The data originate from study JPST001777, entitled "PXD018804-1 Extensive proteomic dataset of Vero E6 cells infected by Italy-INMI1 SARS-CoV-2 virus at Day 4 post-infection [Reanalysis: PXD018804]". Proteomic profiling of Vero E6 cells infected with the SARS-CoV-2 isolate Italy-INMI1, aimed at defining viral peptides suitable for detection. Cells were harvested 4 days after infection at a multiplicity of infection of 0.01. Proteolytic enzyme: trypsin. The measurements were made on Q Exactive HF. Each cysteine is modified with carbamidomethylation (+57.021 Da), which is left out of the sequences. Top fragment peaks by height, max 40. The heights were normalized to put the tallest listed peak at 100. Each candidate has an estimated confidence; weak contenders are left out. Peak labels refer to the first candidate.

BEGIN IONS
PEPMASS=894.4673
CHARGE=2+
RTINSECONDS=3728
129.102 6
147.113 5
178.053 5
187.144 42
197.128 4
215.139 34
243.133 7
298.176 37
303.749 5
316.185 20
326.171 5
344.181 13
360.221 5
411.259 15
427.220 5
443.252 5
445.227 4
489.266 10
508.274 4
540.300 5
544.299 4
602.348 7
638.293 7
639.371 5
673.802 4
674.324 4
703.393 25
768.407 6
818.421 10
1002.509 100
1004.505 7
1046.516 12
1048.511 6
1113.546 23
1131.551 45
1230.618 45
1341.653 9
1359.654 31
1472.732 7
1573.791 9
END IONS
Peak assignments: y1 at 147.113, y3 at 360.221, y4 at 489.266, y5 at 602.348, y6 at 703.393, y7 at 818.421, y9 at 1002.509, y10 at 1131.551, y11 at 1230.618, y12 at 1359.654, y13 at 1472.732, y14 at 1573.791, b2 at 215.139, b3 at 316.185, y1-H2O at 129.102, y10-H2O at 1113.546, y12-H2O at 1341.653, b2-H2O at 197.128, b3-H2O at 298.176, b4-H2O at 411.259, b5-H2O at 540.300, b6-H2O at 639.371, b7-H2O at 768.407, a2 at 187.144, LE internal at 243.133, VEP internal at 326.171, TLE internal at 344.181
Possible sequences: {"TITLEVEPSDTIENVK": 0.99}
Chemical formula: C77H130N18O30
Mass error: +0.0 ppm
Cleavages seen: 12 of 15
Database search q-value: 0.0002
Precursor neutral mass: 1786.920 Da